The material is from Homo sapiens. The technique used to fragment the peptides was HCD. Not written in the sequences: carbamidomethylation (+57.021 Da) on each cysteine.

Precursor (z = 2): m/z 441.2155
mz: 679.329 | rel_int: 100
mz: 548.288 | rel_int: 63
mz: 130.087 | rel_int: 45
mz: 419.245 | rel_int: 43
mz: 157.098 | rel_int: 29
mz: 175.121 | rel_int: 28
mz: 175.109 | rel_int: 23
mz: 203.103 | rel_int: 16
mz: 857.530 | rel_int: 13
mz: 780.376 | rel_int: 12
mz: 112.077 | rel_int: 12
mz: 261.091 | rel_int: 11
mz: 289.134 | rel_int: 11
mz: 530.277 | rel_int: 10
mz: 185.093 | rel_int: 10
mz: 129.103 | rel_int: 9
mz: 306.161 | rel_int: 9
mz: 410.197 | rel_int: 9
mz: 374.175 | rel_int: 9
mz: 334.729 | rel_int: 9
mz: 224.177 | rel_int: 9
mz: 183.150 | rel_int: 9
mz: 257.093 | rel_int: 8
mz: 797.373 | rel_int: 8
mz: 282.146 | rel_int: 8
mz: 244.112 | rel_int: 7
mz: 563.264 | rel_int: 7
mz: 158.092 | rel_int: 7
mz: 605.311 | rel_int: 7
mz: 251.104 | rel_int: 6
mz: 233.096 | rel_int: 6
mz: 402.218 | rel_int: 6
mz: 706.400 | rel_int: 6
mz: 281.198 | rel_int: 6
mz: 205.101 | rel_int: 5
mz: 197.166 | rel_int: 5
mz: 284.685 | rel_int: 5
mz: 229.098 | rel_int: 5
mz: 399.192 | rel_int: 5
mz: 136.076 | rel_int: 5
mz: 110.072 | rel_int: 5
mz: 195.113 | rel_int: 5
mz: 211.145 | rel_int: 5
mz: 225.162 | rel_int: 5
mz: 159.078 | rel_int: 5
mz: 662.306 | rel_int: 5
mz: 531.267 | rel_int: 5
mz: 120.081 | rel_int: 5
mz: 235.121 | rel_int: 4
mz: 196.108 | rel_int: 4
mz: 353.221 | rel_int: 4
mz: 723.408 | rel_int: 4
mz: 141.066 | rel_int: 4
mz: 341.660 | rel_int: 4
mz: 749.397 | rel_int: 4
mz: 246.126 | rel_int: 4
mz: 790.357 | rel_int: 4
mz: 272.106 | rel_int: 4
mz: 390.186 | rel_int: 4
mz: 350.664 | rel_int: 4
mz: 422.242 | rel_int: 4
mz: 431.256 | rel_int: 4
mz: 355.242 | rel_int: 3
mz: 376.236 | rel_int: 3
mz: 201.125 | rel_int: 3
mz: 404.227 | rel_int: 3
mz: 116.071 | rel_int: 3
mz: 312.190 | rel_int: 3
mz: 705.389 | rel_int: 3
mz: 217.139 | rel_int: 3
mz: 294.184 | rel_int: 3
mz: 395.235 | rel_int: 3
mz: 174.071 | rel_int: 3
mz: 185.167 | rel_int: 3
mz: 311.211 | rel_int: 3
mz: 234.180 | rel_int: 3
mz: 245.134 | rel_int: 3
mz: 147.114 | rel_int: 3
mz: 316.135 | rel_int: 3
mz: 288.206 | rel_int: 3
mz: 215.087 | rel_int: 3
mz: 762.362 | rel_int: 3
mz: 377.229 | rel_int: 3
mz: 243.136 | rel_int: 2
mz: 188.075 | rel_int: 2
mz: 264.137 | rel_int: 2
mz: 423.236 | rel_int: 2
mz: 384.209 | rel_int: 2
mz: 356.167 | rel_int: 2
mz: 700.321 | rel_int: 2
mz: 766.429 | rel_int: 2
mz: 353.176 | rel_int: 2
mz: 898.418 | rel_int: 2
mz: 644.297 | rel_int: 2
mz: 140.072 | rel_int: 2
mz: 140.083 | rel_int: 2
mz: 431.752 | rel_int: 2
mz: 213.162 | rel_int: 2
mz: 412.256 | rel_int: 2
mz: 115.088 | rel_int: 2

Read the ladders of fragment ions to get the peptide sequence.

Converting the precursor at m/z 441.2155 (2+) to neutral mass gives 880.416 Da.

y series, read from the C-terminus, beginning at water plus a proton (19.018):
y1 175.121: +156.103 = R
y2 306.161: +131.040 = M
y3 419.245: +113.084 = L/I
y4 548.288: +129.043 = E
y5 679.329: +131.041 = M
y6 780.376: +101.047 = T
Subtract the last y ion from the whole peptide (MH+): 101.05 = T

The peptide assignment is TTMELMR, for which the calculated mass is 880.415 Da. Caveat: nothing in these steps tells L from I.

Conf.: high
Annotation:
679.329,y5
548.288,y4
419.245,y3
175.121,y1
175.109,a2
203.103,b2
780.376,y6
261.091,int(ME)
289.134,y2-NH3
530.277,y4-H2O
185.093,b2-H2O
306.161,y2
374.175,int(MEL)
158.092,y1-NH3
233.096,int(TM)
402.218,y3-NH3
205.101,int(TM-CO)
662.306,y5-NH3
531.267,y4-NH3
217.139,int(LM-CO)
245.134,int(LM)
316.135,b3-H2O
215.087,int(TM-H2O)
762.362,y6-H2O
243.136,int(EL)
356.167,int(MEL-H2O)